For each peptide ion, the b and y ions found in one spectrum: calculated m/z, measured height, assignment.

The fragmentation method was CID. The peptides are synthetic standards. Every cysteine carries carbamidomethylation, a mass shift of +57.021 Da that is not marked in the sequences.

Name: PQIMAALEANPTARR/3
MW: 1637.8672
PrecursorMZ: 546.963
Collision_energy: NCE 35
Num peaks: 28
166.114 1 y2(2+)
175.119 4 y1
226.119 110 b2
252.156 1 y4(2+)
300.682 10 y5(2+)
339.203 48 b3
357.704 3 y6(2+)
393.222 49 y7(2+)
402.257 3 y3
457.744 9 y8(2+)
470.243 10 b4
503.305 39 y4
514.286 30 y9(2+)
541.280 279 b5
585.323 92 y11(2+)
600.358 8 y5
612.317 7 b6
650.843 365 y12(2+)
707.385 999 y13(2+)
714.401 5 y6
725.401 4 b7
732.885 5 b14(2+)
771.414 263 y14(2+)
785.438 6 y7
854.444 7 b8
914.480 1 y8
925.481 3 b9
1039.524 1 b10

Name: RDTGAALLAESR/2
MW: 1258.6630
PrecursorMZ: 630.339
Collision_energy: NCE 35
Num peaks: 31
175.119 1 y1
262.151 547 y2
272.135 78 b2
286.643 5 b6(2+)
343.185 8 b7(2+)
373.183 24 b3
380.222 1 y7(2+)
391.194 14 y3
399.727 26 b8(2+)
415.740 1 y8(2+)
430.204 10 b4
435.246 15 b9(2+)
444.251 6 y9(2+)
462.231 33 y4
499.767 8 b10(2+)
501.242 23 b5
543.283 12 b11(2+)
552.288 2 y11(2+)
572.279 55 b6
575.315 40 y5
685.363 133 b7
688.399 38 y6
759.436 49 y7
798.447 171 b8
830.473 24 y8
869.484 161 b9
887.495 80 y9
988.542 248 y10
998.527 999 b10
1085.559 115 b11
1103.569 155 y11

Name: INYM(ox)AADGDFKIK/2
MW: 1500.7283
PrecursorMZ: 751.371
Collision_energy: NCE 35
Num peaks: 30
228.134 45 b2
260.197 57 y2
354.208 2 y6(2+)
388.292 40 y3
391.198 117 b3
447.240 4 y8(2+)
482.759 15 y9(2+)
535.360 301 y4
538.233 74 b4
556.276 70 y10(2+)
609.270 82 b5
621.777 13 b11(2+)
637.808 529 y11(2+)
650.387 40 y5
678.319 33 b12(2+)
680.307 81 b6
694.829 392 y12(2+)
707.409 999 y6
795.334 357 b7
822.436 332 y7
852.356 20 b8
893.473 417 y8
964.510 634 y9
967.383 117 b9
1111.545 204 y10
1114.451 45 b10
1242.546 66 b11
1274.609 170 y11
1355.630 150 b12
1388.651 5 y12

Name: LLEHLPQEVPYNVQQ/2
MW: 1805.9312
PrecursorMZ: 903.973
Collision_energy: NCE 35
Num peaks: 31
275.135 1 y2
356.218 2 b3
374.203 14 y3
480.761 1 b8(2+)
493.277 15 b4
530.295 1 b9(2+)
578.822 16 b10(2+)
651.310 12 y5
660.353 2 b11(2+)
703.414 10 b6
717.375 20 b12(2+)
726.367 2 y12(2+)
766.909 56 b13(2+)
790.889 8 y13(2+)
830.938 104 b14(2+)
831.472 168 b7
847.431 86 y7
960.515 105 b8
976.473 22 y8
1059.583 999 b9
1104.532 4 y9
1156.636 18 b10
1201.585 81 y10
1314.669 10 y11
1319.699 73 b11
1433.742 64 b12
1451.728 7 y12
1532.811 218 b13
1580.770 1 y13
1660.869 27 b14
1693.854 1 y14

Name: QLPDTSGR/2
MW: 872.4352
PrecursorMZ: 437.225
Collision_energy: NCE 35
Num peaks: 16
175.119 16 y1
232.140 36 y2
242.150 191 b2
268.127 9 y5(2+)
316.654 999 y6(2+)
319.172 67 y3
339.203 6 b3
373.196 36 y7(2+)
420.220 100 y4
454.230 7 b4
535.247 22 y5
555.277 3 b5
632.300 535 y6
642.309 11 b6
699.331 9 b7
745.384 14 y7

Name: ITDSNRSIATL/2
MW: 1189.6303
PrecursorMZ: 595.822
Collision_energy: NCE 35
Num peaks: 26
215.139 117 b2
233.150 414 y2
304.187 216 y3
330.166 33 b3
344.175 4 b6(2+)
387.691 9 b7(2+)
387.727 9 y7(2+)
417.198 55 b4
417.271 55 y4
431.243 8 y8(2+)
444.233 40 b8(2+)
479.751 227 b9(2+)
488.757 34 y9(2+)
504.303 66 y5
530.275 861 b10(2+)
539.280 83 y10(2+)
660.404 55 y6
687.342 111 b6
774.374 185 b7
774.447 185 y7
861.479 79 y8
887.458 898 b8
958.495 999 b9
976.506 317 y9
1059.543 92 b10
1077.553 43 y10

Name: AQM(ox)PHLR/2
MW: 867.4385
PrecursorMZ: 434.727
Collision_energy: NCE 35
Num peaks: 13
175.119 111 y1
200.103 131 b2
288.203 45 y2
335.179 79 y5(2+)
347.138 82 b3
399.208 102 y6(2+)
425.262 999 y3
444.191 20 b4
522.315 352 y4
581.250 36 b5
669.350 197 y5
694.334 40 b6
797.409 2 y6

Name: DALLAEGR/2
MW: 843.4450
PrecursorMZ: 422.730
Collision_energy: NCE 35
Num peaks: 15
175.119 7 y1
187.071 155 b2
232.140 80 y2
273.156 11 y5(2+)
300.155 564 b3
329.698 205 y6(2+)
361.183 207 y3
365.216 14 y7(2+)
413.239 921 b4
432.220 999 y4
484.277 191 b5
545.304 805 y5
613.319 58 b6
658.388 199 y6
670.341 12 b7

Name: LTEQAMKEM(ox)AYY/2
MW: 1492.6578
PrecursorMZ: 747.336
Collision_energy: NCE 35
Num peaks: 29
215.139 4 b2
344.182 16 b3
345.145 300 y2
401.710 1 b7(2+)
416.182 43 y3
466.231 4 b8(2+)
472.240 71 b4
476.201 167 y7(2+)
539.749 65 b9(2+)
543.277 211 b5
563.217 50 y4
575.268 464 b10(2+)
575.749 464 y9(2+)
640.270 222 y10(2+)
656.799 999 b11(2+)
674.318 548 b6
690.794 18 y11(2+)
692.260 59 y5
802.413 77 b7
820.355 246 y6
931.455 74 b8
951.395 205 y7
1022.432 167 y8
1078.491 187 b9
1149.528 574 b10
1150.491 261 y9
1279.533 31 y10
1312.591 64 b11
1380.581 3 y11

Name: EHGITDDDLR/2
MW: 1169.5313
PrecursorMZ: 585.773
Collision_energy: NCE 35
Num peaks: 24
175.119 27 y1
267.109 210 b2
288.203 999 y2
324.130 82 b3
327.148 1 b6(2+)
367.669 1 y6(2+)
384.662 1 b7(2+)
403.230 93 y3
424.211 1 y7(2+)
437.214 99 b4
442.175 1 b8(2+)
498.717 3 b9(2+)
518.257 141 y4
521.252 191 y9(2+)
538.262 27 b5
633.284 186 y5
653.289 46 b6
734.332 976 y6
768.316 46 b7
847.416 192 y7
883.343 481 b8
904.437 936 y8
996.427 13 b9
1041.496 3 y9

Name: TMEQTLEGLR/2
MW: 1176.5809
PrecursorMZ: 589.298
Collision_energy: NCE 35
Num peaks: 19
175.119 88 y1
233.095 253 b2
288.203 65 y2
294.179 3 y5(2+)
345.224 469 y3
362.138 132 b3
408.732 6 y7(2+)
473.254 240 y8(2+)
474.267 511 y4
490.197 139 b4
538.774 62 y9(2+)
688.399 386 y6
704.328 145 b6
816.457 426 y7
833.371 158 b7
890.392 42 b8
945.500 999 y8
1003.477 220 b9
1076.541 4 y9

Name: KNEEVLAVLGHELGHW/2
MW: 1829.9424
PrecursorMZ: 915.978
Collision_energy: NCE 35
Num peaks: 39
342.156 84 y2
372.188 27 b3
399.178 75 y3
442.248 5 b8(2+)
501.230 32 b4
512.262 112 y4
524.272 12 y9(2+)
527.301 7 b10(2+)
559.791 5 y10(2+)
600.299 95 b5
616.333 18 y11(2+)
641.304 111 y5
660.351 22 b12(2+)
713.383 191 b6
716.893 37 b13(2+)
730.388 32 y13(2+)
745.404 66 b14(2+)
778.363 212 y6
784.420 244 b7
794.910 33 y14(2+)
813.934 999 b15(2+)
835.385 726 y7
851.931 227 y15(2+)
883.488 472 b8
948.469 759 y8
996.572 409 b9
1047.537 459 y9
1053.594 112 b10
1118.574 489 y10
1190.653 139 b11
1231.658 434 y11
1319.695 158 b12
1330.727 150 y12
1432.779 186 b13
1459.769 64 y13
1489.801 133 b14
1588.812 65 y14
1626.860 6 b15
1702.855 17 y15